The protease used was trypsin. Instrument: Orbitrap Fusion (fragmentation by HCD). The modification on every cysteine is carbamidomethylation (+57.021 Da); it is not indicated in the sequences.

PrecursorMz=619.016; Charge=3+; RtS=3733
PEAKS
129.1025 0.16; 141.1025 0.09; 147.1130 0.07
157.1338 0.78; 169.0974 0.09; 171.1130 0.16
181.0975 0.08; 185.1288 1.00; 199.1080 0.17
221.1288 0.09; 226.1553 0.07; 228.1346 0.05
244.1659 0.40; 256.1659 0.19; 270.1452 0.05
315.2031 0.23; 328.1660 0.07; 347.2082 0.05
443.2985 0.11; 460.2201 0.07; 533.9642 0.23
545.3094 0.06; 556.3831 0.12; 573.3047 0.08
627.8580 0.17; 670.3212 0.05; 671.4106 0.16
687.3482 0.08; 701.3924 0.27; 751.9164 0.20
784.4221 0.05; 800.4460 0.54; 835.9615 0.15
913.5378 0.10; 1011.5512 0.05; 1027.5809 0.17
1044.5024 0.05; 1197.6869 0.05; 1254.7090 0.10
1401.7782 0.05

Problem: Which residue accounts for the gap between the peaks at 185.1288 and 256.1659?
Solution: The observed gap, 71.0371, agrees with the residue mass of alanine (A), 71.0371.

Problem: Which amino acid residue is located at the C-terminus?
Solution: Lysine, symbol K.

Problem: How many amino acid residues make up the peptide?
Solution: It has 18 residues.

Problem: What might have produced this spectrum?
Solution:
1) ALAPTFGGINLEDIKAPK (near certain, 99%)

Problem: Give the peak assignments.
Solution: {"185.1288": "b2", "157.1338": "a2", "800.4460": "y7", "244.1659": "y2", "701.3924": "y13^2+", "533.9642": "y15^3+", "315.2031": "y3", "751.9164": "y14^2+", "256.1659": "b3", "627.8580": "y12^2+", "1027.5809": "y9", "199.1080": "internal PT", "129.1025": "y1-H2O", "171.1130": "internal GI", "671.4106": "y6", "835.9615": "y16^2+", "556.3831": "y5", "443.2985": "y4", "1254.7090": "y12", "913.5378": "y8", "169.0974": "internal AP", "141.1025": "internal AP-CO", "181.0975": "internal PT-H2O", "573.3047": "internal PTFGGI", "147.1130": "y1", "226.1553": "y2-H2O", "460.2201": "internal PTFGG", "270.1452": "internal APT", "228.1346": "internal IN", "1197.6869": "y11", "1401.7782": "y13"}